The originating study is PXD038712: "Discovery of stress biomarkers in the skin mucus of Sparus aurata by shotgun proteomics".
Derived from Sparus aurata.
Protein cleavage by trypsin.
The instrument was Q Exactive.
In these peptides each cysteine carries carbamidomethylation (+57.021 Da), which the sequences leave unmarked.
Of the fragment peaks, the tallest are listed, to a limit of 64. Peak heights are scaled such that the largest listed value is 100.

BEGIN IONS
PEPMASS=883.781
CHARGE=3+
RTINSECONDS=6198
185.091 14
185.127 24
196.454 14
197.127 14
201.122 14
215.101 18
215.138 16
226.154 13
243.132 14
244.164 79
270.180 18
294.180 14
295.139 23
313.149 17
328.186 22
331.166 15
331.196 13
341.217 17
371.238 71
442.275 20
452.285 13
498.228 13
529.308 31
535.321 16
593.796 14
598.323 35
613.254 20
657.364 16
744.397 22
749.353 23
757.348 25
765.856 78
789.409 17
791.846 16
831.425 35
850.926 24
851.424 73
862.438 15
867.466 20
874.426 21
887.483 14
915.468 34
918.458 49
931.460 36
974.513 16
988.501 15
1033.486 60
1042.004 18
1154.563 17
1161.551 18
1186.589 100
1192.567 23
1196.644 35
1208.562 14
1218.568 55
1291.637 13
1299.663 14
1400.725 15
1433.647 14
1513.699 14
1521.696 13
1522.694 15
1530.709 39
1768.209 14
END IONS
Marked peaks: 185.127: b2, 295.139: int. PSQ-H2O, 313.149: int. PSQ, 371.238: y3, 442.275: y4, 498.228: int. PSQGQ, 529.308: y5, 613.254: int. PSQGQD, 657.364: y6, 744.397: y7, 757.348: y15-NH3++, 765.856: y15++, 831.425: y8, 918.458: y9, 988.501: b10-H2O, 1033.486: y10, 1161.551: y11, 1218.568: y12, 1433.647: y14, 1530.709: y15
First choice: ALLTQSTGFSLPSQGQDSSSQSAPVR
How sure: probable, 90%
Monoisotopic mass: 2648.3042 Da; Matched intensity: 40%; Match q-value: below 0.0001; Protein: Translocated promoter region, nuclear basket protein (TPR, A0A671VJL2); Residues: 576-601; Protein's organism: Sparus aurata; Neutral mass: 2648.321 Da; Stretches of unproven order: A1-L2, L3-L11, S13-Q14, P24-R26